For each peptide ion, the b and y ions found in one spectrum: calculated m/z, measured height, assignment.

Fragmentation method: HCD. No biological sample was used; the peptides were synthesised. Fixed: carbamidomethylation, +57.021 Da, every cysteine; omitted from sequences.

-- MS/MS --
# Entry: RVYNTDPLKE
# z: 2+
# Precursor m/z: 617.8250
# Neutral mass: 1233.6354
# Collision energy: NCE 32
m/z,Intensität (%),Zuordnung
276.155,33.0,y2
375.182,1.0,b6²⁺
389.239,3.0,y3
419.240,2.0,b3
423.709,4.0,b7²⁺
486.292,20.0,y4
533.283,3.0,b4
634.331,3.0,b5
749.358,100.0,b6
846.410,7.0,b7
959.495,44.0,b8

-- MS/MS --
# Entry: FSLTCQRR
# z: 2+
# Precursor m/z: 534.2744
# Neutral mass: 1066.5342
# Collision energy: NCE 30
m/z,Intensität (%),Zuordnung
175.119,100.0,y1
235.108,70.4,b2
348.192,4.9,b3
360.682,23.5,y5²⁺
417.224,33.3,y6²⁺
449.239,6.2,b4
459.279,6.2,y3
460.740,50.6,y7²⁺
619.309,6.2,y4
720.357,19.8,y5
893.430,45.7,b7

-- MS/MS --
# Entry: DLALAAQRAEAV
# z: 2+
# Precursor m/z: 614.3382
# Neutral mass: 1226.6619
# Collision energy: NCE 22
m/z,Intensität (%),Zuordnung
118.086,14.3,y1
189.123,52.4,y2
229.118,38.1,b2
300.155,100.0,b3
318.166,4.8,y3
413.239,47.6,b4
420.240,4.8,b8²⁺
455.759,4.8,b9²⁺
464.764,14.3,y9²⁺
484.277,33.3,b5
500.283,14.3,y10²⁺
520.280,57.1,b10²⁺
545.304,14.3,y5
555.314,19.0,b6
555.799,52.4,b11²⁺
673.363,28.6,y6
744.400,57.1,y7
815.437,81.0,y8
839.473,9.5,b8
910.510,14.3,b9
928.521,33.3,y9
999.558,14.3,y10
1039.553,42.8,b10
1110.590,14.3,b11

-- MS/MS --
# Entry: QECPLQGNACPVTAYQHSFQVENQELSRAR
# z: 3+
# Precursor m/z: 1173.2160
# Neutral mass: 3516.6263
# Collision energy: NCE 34
m/z,Intensität (%),Zuordnung
175.119,17.0,y1
258.108,22.7,b2
418.139,27.3,b3
487.262,12.5,y8²⁺
602.373,10.2,y5
782.397,23.9,y13²⁺
850.927,30.7,y14²⁺
996.488,14.8,y16²⁺
1032.006,17.0,y17²⁺
1082.530,35.2,y18²⁺
1180.591,85.2,y20²⁺
1260.606,42.0,y21²⁺
1296.125,44.3,y22²⁺
1353.146,26.1,y23²⁺
1381.657,100.0,y24²⁺
1445.686,35.2,y25²⁺
1550.755,47.7,y27²⁺

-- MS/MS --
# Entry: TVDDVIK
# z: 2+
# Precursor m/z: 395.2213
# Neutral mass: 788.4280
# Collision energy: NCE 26
m/z,Intensität (%),Zuordnung
147.113,9.0,y1
201.123,17.0,b2
260.197,15.0,y2
344.697,2.0,y6²⁺
359.265,7.0,y3
431.177,2.0,b4
474.292,8.0,y4
589.319,100.0,y5
688.388,19.0,y6

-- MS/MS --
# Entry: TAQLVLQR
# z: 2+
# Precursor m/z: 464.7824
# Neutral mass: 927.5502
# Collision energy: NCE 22
m/z,Intensität (%),Zuordnung
173.092,44.0,b2
175.119,10.0,y1
258.169,3.0,y4²⁺
301.151,37.0,b3
303.178,20.0,y2
378.740,68.0,y6²⁺
414.235,26.0,b4
416.262,66.0,y3
513.303,15.0,b5
515.330,80.0,y4
626.387,4.0,b6
628.414,100.0,y5
756.473,82.0,y6
827.510,5.0,y7

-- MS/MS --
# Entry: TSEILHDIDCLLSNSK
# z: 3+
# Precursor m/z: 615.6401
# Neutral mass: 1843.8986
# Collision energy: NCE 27
m/z,Intensität (%),Zuordnung
147.113,12.0,y1
189.087,45.0,b2
234.145,7.0,y2
274.656,5.0,y5²⁺
318.130,9.0,b3
331.198,5.0,y6²⁺
348.188,10.0,y3
398.695,6.0,b7²⁺
411.213,9.0,y7²⁺
435.220,57.0,y4
512.751,15.0,b9²⁺
548.304,90.0,y5
592.766,12.0,b10²⁺
651.311,28.0,y11²⁺
661.388,30.0,y6
681.357,5.0,b6
707.853,21.0,y12²⁺
764.395,42.0,y13²⁺
796.384,11.0,b7
821.419,29.0,y7
828.917,100.0,y14²⁺
872.433,53.0,y15²⁺
909.468,7.0,b8
936.445,16.0,y8
1024.495,17.0,b9
1049.530,5.0,y9
1164.557,10.0,y10
1184.525,17.0,b10
1301.615,7.0,y11

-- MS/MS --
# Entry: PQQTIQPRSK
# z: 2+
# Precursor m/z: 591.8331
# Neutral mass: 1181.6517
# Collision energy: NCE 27
m/z,Intensität (%),Zuordnung
147.113,12.0,y1
226.119,67.0,b2
354.177,22.0,b3
455.225,10.0,b4
487.299,50.0,y4
543.307,28.0,y9²⁺
568.309,11.0,b5
615.357,35.0,y5
696.367,25.0,b6
728.441,21.0,y6
829.489,37.0,y7
957.548,100.0,y8

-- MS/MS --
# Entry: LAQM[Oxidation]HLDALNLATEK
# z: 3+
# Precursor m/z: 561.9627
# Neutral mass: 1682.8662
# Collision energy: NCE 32
m/z,Intensität (%),Zuordnung
147.113,31.0,y1
185.128,56.0,b2
276.155,22.0,y2
281.166,2.0,y5²⁺
299.144,4.0,b5²⁺
313.187,5.0,b3
338.187,2.0,y6²⁺
355.686,2.0,b6²⁺
377.203,56.0,y3
394.729,1.0,y7²⁺
413.200,29.0,b7²⁺
448.240,60.0,y4
448.718,18.0,b8²⁺
460.222,2.0,b4
544.303,1.0,y10²⁺
561.324,40.0,y5
562.282,28.0,b10²⁺
597.281,19.0,b5
612.833,30.0,y11²⁺
618.824,4.0,b11²⁺
654.342,12.0,b12²⁺
675.367,73.0,y6
686.350,34.0,y12²⁺
710.365,20.0,b6
750.380,14.0,y13²⁺
769.388,2.0,b14²⁺
785.898,100.0,y14²⁺
788.451,20.0,y7
825.392,14.0,b7
859.488,22.0,y8
896.429,34.0,b8
974.515,40.0,y9
1009.514,8.0,b9
1087.599,19.0,y10
1123.556,9.0,b10
1224.658,13.0,y11

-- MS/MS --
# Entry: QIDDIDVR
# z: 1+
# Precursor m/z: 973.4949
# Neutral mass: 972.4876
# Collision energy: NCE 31
m/z,Intensität (%),Zuordnung
175.119,22.0,y1
242.150,2.0,b2
274.187,100.0,y2
357.177,3.0,b3
389.214,2.0,y3
472.204,8.0,b4
502.298,24.0,y4
585.288,2.0,b5
617.325,27.0,y5
700.315,3.0,b6

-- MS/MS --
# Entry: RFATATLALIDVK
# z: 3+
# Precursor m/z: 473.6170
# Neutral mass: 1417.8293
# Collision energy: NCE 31
m/z,Intensität (%),Zuordnung
147.113,24.0,y1
246.181,65.0,y2
294.192,6.0,y5²⁺
304.177,1.0,b2
324.677,8.0,b6²⁺
329.710,2.0,y6²⁺
361.208,31.0,y3
375.214,7.0,b3
381.219,3.0,b7²⁺
386.252,1.0,y7²⁺
416.737,3.0,b8²⁺
474.292,83.0,y4
476.262,19.0,b4
547.299,58.0,b5
587.376,65.0,y5
648.346,92.0,b6
658.413,100.0,y6
761.430,31.0,b7
771.497,20.0,y7
832.468,21.0,b8
872.545,5.0,y8
945.552,3.0,b9

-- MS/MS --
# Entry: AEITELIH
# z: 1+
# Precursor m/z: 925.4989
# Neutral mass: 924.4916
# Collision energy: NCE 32
m/z,Intensität (%),Zuordnung
156.077,100.0,y1
201.087,26.0,b2
269.161,65.0,y2
314.171,33.0,b3
382.245,29.0,y3
415.219,37.0,b4
511.287,10.0,y4
544.261,99.0,b5
612.335,30.0,y5
657.345,67.0,b6
725.419,6.0,y6
770.429,9.0,b7